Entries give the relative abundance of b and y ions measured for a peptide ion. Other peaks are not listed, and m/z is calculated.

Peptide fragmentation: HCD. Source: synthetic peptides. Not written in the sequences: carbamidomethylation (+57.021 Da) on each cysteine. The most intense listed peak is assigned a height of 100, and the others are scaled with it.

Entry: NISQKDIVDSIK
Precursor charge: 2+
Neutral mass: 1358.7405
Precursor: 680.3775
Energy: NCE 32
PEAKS
(147.1128,35%)(y1) (228.1343,2%)(b2) (260.1969,9%)(y2) (347.2289,37%)(y3) (462.2558,49%)(y4) (550.7828,2%)(b10^2) (561.3243,49%)(y5) (566.8140,27%)(y10^2)
(571.3198,49%)(b5) (623.3561,33%)(y11^2) (674.4083,32%)(y6) (686.3468,13%)(b6) (789.4352,100%)(y7) (799.4308,10%)(b7) (898.4993,6%)(b8) (917.5302,9%)(y8)
(1013.5262,7%)(b9) (1100.5582,8%)(b10) (1132.6208,5%)(y10) (1213.6423,2%)(b11)
END

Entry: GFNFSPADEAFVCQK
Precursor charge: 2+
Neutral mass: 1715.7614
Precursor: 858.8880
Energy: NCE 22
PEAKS
(147.1128,2%)(y1) (205.0972,4%)(b2) (275.1714,2%)(y2) (319.1401,19%)(b3) (435.2020,19%)(y3) (466.2085,13%)(b4) (534.2704,9%)(y4) (553.2405,27%)(b5)
(582.7713,10%)(y10^2) (626.2874,6%)(y11^2) (681.3389,7%)(y5) (699.8215,3%)(y12^2) (721.3304,2%)(b7) (752.3760,6%)(y6) (756.8430,8%)(y13^2) (836.3574,1%)(b8)
(881.4186,5%)(y7) (965.4000,2%)(b9) (996.4455,6%)(y8) (1036.4370,2%)(b10) (1067.4827,3%)(y9) (1164.5354,100%)(y10) (1183.5055,3%)(b11) (1251.5674,40%)(y11)
(1282.5739,4%)(b12) (1398.6359,9%)(y12) (1512.6787,1%)(y13)
END

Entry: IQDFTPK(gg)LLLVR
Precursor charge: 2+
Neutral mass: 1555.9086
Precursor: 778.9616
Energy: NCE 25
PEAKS
(175.1190,9%)(y1) (242.1499,31%)(b2) (274.1874,5%)(y2) (357.1768,24%)(b3) (387.2714,9%)(y3) (476.8188,14%)(y7^2) (500.3555,8%)(y4) (504.2453,13%)(b4)
(527.3426,3%)(y8^2) (600.8768,4%)(y9^2) (605.2930,15%)(b5) (613.4396,4%)(y5) (658.3903,16%)(y10^2) (722.4196,20%)(y11^2) (944.4836,2%)(b7) (952.6302,100%)(y7)
(1053.6779,39%)(y8) (1057.5676,4%)(b8) (1170.6517,4%)(b9) (1200.7463,19%)(y9) (1315.7732,57%)(y10) (1382.8042,3%)(b11)
END

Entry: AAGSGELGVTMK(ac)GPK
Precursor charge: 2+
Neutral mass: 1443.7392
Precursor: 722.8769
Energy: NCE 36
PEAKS
(143.0815,22%)(b2) (147.1128,4%)(y1) (200.1030,11%)(b3) (244.1656,11%)(y2) (287.1350,4%)(b4) (301.1870,44%)(y3) (344.1565,1%)(b5) (471.2926,35%)(y4)
(473.1991,5%)(b6) (602.3331,20%)(y5) (703.3807,51%)(y6) (802.4492,20%)(y7) (859.4706,100%)(y8) (972.5547,49%)(y9) (1101.5973,10%)(y10) (1158.6188,17%)(y11)
(1245.6508,4%)(y12) (1302.6722,7%)(y13)
END

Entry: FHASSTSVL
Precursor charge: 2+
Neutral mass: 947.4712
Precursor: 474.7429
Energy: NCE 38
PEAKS
(132.1019,55%)(y1) (231.1703,9%)(y2) (285.1346,100%)(b2) (356.1717,56%)(b3) (443.2037,21%)(b4) (530.2358,11%)(b5) (631.2834,6%)(b6) (718.3155,8%)(b7)
END

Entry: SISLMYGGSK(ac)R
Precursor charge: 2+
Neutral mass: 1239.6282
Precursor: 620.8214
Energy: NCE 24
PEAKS
(175.1190,3%)(y1) (201.1234,30%)(b2) (288.1554,17%)(b3) (345.2245,2%)(y2) (401.2395,17%)(b4) (420.7053,8%)(y7^2) (432.2565,4%)(y3) (477.2473,3%)(y8^2)
(489.2780,15%)(y4) (520.7633,14%)(y9^2) (532.2800,11%)(b5) (546.2994,70%)(y5) (695.3433,3%)(b6) (709.3628,100%)(y6) (752.3647,1%)(b7) (840.4033,61%)(y7)
(953.4873,15%)(y8) (1040.5193,53%)(y9)
END

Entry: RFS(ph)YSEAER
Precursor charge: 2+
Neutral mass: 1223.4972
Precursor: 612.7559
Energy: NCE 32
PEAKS
(175.1190,100%)(y1) (304.1768,35%)(b2) (375.1987,55%)(y3) (471.1752,3%)(b3) (504.2412,10%)(y4) (591.2733,23%)(y5) (754.3366,68%)(y6) (850.3131,10%)(b6)
(921.3502,14%)(b7) (1050.3928,9%)(b8)
END